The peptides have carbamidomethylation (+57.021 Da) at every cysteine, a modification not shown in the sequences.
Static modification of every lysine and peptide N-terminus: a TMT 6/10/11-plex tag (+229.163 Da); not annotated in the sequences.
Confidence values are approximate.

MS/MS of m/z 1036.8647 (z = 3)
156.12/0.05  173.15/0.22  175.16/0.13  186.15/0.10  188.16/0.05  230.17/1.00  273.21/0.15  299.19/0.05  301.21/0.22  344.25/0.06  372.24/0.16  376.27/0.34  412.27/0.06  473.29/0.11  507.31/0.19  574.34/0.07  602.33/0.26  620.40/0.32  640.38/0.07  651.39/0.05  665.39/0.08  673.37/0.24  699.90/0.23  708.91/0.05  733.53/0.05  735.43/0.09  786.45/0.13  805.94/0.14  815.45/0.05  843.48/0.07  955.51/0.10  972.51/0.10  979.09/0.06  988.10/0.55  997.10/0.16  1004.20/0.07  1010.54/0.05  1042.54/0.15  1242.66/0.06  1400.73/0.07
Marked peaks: tag ion = 230.17 | a1 = 273.21 | b1 = 301.21 | a2 = 344.25 | b2 = 372.24 | y1 = 376.27 | b3 = 473.29 | y2 = 507.31 | a4 = 574.34 | b4 = 602.33 | y3 = 620.40 | b9²⁺ = 665.39 | b5 = 673.37 | b10-H3PO4²⁺ = 699.90 | y4 = 735.43 | b6 = 786.45 | b12-H3PO4²⁺ = 805.94 | b7 = 843.48 | y6 = 955.51 | b8 = 972.51 | prec-H3PO4³⁺ = 1004.20 | y7 = 1042.54 | y9 = 1242.66 | y11 = 1400.73
Ranking:
1) AATEALGEKS[Phospho]PDSATVSGYDIMK (confidence 99%)
Chemical formula: C123[13C]12H222N28[15N]3O47PS
Measured neutral mass: 3107.572 Da
Residues whose order the peaks leave open: S10-D12, S13-A14, T15-V16, G18-Y19

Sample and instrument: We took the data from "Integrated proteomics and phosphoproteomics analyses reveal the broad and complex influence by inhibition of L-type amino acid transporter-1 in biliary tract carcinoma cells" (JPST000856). Organism: Homo sapiens. Sample details: strain: HuCCT1; material: biliary tract cancer cells; extract: IMAC phosphopeptide enrichment. Protein digestion was performed with trypsin. Analysis was carried out on Q Exactive.